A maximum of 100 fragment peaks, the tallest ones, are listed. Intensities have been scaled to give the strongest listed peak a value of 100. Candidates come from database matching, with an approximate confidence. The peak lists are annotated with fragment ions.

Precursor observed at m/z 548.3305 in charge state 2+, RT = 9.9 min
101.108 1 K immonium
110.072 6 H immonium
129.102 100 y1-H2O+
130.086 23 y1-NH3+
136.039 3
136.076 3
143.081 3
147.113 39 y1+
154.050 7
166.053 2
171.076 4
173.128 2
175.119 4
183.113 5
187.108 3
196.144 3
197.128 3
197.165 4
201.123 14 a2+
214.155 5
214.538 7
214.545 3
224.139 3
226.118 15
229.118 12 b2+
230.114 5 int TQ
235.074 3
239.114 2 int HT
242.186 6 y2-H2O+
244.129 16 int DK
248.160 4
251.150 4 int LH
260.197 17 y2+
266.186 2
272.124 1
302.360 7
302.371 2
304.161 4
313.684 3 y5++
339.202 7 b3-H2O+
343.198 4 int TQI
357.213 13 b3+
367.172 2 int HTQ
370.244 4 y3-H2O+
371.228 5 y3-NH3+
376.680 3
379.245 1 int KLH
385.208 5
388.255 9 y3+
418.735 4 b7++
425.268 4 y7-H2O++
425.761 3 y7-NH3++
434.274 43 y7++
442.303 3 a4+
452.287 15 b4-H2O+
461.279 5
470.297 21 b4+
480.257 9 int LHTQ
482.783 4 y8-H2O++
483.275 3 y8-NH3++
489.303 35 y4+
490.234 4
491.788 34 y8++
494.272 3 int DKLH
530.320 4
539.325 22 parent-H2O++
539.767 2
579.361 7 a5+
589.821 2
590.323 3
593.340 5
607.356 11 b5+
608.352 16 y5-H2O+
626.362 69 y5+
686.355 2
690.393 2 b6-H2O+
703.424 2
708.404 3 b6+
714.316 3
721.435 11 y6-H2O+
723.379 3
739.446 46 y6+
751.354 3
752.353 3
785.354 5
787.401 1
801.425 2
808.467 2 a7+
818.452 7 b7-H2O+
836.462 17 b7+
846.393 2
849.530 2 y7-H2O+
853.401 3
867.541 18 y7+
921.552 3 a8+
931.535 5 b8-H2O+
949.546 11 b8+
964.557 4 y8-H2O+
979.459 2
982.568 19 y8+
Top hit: IDKLHTQIK
Assignment confidence: 99%
Mods: none
Calculated mass: 1094.6448 Da
Precursor error: +1.5 ppm
Explained intensity: 82%
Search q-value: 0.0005
Residues whose order the peaks leave open: none

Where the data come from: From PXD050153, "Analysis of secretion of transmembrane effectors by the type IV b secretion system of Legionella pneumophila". The origin of the sample is Legionella pneumophila. Proteolysis was carried out with trypsin. Spectra were recorded on Q Exactive using HCD fragmentation.